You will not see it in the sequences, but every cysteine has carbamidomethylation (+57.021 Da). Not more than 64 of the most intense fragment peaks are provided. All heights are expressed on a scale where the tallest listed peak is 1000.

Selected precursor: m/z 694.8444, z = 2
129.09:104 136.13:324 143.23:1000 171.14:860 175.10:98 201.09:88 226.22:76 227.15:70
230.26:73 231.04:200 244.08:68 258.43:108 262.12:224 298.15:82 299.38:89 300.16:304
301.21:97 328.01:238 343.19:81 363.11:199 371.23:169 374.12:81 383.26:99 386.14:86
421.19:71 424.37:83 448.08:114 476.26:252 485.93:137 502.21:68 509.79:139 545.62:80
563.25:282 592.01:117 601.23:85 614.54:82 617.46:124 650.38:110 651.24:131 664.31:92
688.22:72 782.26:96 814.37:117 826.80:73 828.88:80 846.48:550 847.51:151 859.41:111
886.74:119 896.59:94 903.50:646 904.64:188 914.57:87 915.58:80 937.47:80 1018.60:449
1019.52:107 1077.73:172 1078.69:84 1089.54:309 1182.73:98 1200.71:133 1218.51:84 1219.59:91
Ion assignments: y1 +R 175.10, y2 +S 262.12, y3 +T 363.11, y4 +L 476.26, y5 +S 563.25, y7 +PW 846.48, y8 +G 903.50, y9 +D 1018.60, y9++ 509.79, y10 +A 1089.54, y10++ 545.62, y11 +E 1218.51, b2 +AV 171.14, b3 +E 300.16, b4 +A 371.23, y2-H2O 244.08, a2 143.23, a4 343.19, y7 M+1 847.51, y8 M+1 904.64, y9 M+1 1019.52
Call: AVEADGPWSLTSR
Certainty: firm, 99%
Modified residues: none
Elemental formula: C60H93N17O21
Theoretical neutral mass: 1387.6732 Da
Observed mass: 1387.674 Da

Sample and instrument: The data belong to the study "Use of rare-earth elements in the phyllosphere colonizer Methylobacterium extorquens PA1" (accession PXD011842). Species of origin: Methylorubrum extorquens PA1. Experimental condition: strain: PA1; material: bacterial cells. Peptides were generated by digestion with trypsin. Tandem mass spectra were obtained on Orbitrap Fusion by means of HCD fragmentation. The fragment scans are low resolution (about ±0.5 m/z).